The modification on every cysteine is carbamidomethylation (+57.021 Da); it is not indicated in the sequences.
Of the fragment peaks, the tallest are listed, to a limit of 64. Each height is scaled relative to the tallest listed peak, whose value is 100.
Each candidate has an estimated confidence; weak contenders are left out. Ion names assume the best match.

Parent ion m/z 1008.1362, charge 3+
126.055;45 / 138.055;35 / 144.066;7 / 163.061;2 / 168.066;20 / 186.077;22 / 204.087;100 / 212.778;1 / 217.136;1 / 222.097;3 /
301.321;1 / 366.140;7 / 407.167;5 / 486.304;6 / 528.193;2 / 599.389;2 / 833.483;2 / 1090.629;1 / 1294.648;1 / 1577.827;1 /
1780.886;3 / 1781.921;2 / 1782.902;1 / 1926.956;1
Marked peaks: ox HexNAc fragment = 138.055, ox HexNAc fragment = 144.066, ox HexNAc-2H2O = 168.066, ox HexNAc-H2O = 186.077, ox HexNAc = 204.087, a2 = 217.136, ox HexHexNAc = 366.140, y4 = 486.304, ox Hex2HexNAc = 528.193, y5 = 599.389, y7 = 833.483, y10 = 1090.629, Y0 = 1577.827, Y1 = 1780.886, Y1+Fuc = 1926.956
Top hit: MIENGSLSFLPTLR carrying about 1445 Da of N-glycan of unsettled composition [0.90]
Measured neutral mass: 3021.387 Da

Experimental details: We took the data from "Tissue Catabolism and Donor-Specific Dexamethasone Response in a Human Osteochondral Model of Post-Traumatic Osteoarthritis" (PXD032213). Sample organism: Homo sapiens. The sample: material: articular cartilage; clinical group: normal (Collins grade 0-1); treatment: no treatment; time: 21 days culture; medium: low-glucose phenol red-free DMEM. Cleaved with trypsin. The spectra come from Q Exactive HF-X, and fragmentation was by HCD.